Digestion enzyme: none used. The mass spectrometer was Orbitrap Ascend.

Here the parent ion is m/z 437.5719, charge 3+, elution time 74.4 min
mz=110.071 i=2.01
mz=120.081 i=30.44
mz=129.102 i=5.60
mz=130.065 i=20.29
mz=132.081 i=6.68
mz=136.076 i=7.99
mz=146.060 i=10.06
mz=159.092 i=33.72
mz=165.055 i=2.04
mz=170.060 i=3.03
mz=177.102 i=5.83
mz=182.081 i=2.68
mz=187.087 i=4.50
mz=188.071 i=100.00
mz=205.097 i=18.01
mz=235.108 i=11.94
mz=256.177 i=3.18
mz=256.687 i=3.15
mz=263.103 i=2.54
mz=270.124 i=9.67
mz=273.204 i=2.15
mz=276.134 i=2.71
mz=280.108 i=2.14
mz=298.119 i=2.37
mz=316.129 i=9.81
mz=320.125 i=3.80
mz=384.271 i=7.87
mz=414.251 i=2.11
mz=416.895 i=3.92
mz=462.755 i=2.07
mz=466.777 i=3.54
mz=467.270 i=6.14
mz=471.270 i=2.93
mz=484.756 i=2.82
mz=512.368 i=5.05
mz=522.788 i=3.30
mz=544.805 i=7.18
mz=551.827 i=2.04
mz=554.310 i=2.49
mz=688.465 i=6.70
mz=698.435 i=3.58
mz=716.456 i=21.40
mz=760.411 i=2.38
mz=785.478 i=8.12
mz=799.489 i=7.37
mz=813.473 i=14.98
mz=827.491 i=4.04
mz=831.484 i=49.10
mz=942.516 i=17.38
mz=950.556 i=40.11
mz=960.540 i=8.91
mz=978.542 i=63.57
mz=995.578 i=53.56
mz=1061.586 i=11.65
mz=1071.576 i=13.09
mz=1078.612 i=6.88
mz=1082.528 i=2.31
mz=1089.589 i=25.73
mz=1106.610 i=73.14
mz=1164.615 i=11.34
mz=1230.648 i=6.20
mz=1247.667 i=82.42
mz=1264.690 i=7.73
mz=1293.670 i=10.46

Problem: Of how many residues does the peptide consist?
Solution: 10 residues in total.

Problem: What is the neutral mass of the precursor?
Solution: It is 1309.694 Da, since (m/z − 1.00728) × 3 gives that value.

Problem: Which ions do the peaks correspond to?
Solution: y1 at 205.097, b2 at 256.177, b3 at 384.271, b4 at 512.368, b4++ at 256.687, b6 at 716.456, b7 at 831.484, b9 at 1106.610, y1-H2O at 187.087, y2-NH3 at 316.129, b2-NH3++ at 120.081, b7-H2O at 813.473, b8-H2O at 960.540, b9-NH3 at 1089.589, b9-H2O++ at 544.805, a6 at 688.465, a9 at 1078.612, internal-FD-CO at 235.108, internal-FD at 263.103, internal-FQ at 276.134, internal-GFD at 320.125, immonium W at 159.092

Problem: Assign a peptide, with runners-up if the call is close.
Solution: RVKKGFDFQW
Reliability: 99%

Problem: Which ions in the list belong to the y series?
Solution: y1.